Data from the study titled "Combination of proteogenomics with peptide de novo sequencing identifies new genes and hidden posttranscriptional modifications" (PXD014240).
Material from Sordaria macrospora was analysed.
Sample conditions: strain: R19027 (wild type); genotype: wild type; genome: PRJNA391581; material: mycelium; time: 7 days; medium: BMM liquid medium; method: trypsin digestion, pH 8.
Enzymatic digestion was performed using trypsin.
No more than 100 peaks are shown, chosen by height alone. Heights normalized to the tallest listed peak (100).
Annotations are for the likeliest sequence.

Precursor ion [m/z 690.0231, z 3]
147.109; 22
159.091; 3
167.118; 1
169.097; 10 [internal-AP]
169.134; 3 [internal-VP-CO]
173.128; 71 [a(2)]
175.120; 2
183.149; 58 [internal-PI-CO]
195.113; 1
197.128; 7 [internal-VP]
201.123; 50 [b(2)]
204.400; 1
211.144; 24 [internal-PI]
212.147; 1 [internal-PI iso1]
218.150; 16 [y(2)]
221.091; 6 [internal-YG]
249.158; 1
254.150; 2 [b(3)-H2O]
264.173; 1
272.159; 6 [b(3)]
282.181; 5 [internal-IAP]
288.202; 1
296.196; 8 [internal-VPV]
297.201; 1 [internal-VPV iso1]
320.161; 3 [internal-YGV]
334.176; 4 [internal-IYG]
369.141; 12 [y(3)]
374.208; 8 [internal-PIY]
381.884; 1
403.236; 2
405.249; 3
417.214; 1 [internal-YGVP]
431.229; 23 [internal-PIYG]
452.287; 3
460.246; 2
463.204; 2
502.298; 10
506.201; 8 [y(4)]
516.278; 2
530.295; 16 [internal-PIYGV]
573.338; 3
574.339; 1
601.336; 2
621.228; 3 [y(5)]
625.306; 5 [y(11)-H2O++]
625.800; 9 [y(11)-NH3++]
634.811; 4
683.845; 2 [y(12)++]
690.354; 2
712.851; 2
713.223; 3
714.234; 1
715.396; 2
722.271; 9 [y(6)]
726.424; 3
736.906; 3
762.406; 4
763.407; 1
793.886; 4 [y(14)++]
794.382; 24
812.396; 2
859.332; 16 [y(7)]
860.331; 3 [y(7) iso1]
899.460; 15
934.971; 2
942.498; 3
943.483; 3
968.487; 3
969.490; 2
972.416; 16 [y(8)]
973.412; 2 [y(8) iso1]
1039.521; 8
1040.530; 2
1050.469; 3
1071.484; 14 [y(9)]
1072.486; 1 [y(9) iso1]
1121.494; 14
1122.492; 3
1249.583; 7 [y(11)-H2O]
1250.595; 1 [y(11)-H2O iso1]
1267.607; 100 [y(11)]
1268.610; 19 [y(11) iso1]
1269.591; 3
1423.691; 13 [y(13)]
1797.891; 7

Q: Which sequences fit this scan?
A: SIAPIYGVPVVLHTDHC[Trioxidation]AK [highly likely, 90%]

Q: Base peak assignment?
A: It is y(11) at m/z 1267.607: the last 11 residues (PVVLHTDHCAK), charge 1+.

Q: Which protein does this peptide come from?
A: Fructose-bisphosphate aldolase (SMACR_08213, A0A8S8ZDL3), residues 98 to 116.

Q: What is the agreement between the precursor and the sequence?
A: With a calculated m/z of 690.0226, the error comes to +0.8 ppm.